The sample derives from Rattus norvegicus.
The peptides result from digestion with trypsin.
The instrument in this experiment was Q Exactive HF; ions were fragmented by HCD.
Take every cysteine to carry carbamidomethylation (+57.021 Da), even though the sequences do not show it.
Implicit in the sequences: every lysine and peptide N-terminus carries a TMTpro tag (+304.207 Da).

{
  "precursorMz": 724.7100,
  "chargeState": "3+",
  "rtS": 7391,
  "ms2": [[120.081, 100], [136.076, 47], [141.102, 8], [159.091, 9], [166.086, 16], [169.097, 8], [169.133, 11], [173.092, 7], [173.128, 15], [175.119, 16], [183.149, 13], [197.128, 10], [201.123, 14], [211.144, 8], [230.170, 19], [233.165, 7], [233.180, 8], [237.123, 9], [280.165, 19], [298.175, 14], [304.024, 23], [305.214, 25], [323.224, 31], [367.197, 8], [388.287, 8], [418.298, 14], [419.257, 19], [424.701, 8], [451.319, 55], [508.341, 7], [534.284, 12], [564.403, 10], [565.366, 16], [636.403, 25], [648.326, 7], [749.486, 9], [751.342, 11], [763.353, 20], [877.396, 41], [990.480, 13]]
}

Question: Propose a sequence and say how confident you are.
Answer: NDNDNIFLSPLSISTAF
Confidence: very high, 99%

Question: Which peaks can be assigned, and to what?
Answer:
120.081  imm(F)
166.086  y1
237.123  y2
280.165  int. LSP-H2O
298.175  int. LSP
305.214  whole tag
419.257  b1
534.284  b2
648.326  b3
763.353  b4
877.396  b5
990.480  b6

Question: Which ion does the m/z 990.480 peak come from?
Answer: Ion: b6. m/z: 990.480. Corresponds to the first 6 residues (NDNDNI), charge 1+.

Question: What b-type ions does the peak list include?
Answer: b1, b2, b3, b4, b5 and b6.